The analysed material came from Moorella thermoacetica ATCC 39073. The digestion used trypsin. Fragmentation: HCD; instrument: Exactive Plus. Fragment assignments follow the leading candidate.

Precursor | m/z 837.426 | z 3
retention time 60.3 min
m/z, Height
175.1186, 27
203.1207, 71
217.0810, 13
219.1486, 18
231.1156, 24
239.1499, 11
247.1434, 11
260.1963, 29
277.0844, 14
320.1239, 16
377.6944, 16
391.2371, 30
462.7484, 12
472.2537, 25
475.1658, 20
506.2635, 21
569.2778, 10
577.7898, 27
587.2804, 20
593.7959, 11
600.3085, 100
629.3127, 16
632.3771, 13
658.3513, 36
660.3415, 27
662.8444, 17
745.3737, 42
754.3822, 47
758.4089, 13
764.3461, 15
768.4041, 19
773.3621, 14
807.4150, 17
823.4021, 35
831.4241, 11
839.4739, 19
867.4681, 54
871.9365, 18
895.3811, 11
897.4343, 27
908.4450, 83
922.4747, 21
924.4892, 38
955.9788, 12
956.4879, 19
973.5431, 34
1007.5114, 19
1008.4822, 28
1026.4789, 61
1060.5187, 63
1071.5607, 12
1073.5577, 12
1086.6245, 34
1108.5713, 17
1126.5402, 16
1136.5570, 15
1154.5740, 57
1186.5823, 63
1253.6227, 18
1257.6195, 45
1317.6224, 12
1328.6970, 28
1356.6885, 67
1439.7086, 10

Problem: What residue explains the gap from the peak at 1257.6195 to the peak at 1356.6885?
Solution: The peaks are 99.0690 apart, matching valine (V) with residue mass 99.0684.

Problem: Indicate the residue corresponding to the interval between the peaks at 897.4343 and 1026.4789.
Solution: Here the gap is 129.0446, a match for glutamate (E) with its residue mass of 129.0426.

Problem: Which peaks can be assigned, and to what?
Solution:
260.1963 y(2)
391.2371 y(3)
506.2635 y(4)
897.4343 y(7)
1026.4789 y(8)
1154.5740 y(9)
577.7898 y(9)^2+
662.8444 y(11)^2+
1439.7086 y(12)
955.9788 y(17)^2+
472.2537 b(4)
600.3085 b(5)
754.3822 b(7)
377.6944 b(7)^2+
867.4681 b(8)
924.4892 b(9)
462.7484 b(9)^2+
1071.5607 b(10)
1186.5823 b(11)
593.7959 b(11)^2+
1257.6195 b(12)
629.3127 b(12)^2+
1356.6885 b(13)
807.4150 b(15)^2+
871.9365 b(16)^2+
1060.5187 b(19)^2+
1136.5570 y(9)-H2O
569.2778 y(9)-NH3^2+
239.1499 b(2)-NH3
839.4739 a(8)
1328.6970 a(13)
831.4241 prec-H2O^3+
217.0810 int(SE)
320.1239 int(GFD)
587.2804 int(PGIGFD)
956.4879 y(17)^2+ 13C

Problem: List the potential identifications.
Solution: {"VRSEQPGIGFDAVKEEYVDMIK": "99%"}

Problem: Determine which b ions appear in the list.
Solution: b4, b5, b7, b8, b9, b10, b11, b12, b13, b15, b16 and b19.

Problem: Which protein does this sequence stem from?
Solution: Chaperonin GroEL 1 (groEL1, Q2RL13), residues 467 to 488; number of other genes with the same peptide: 1.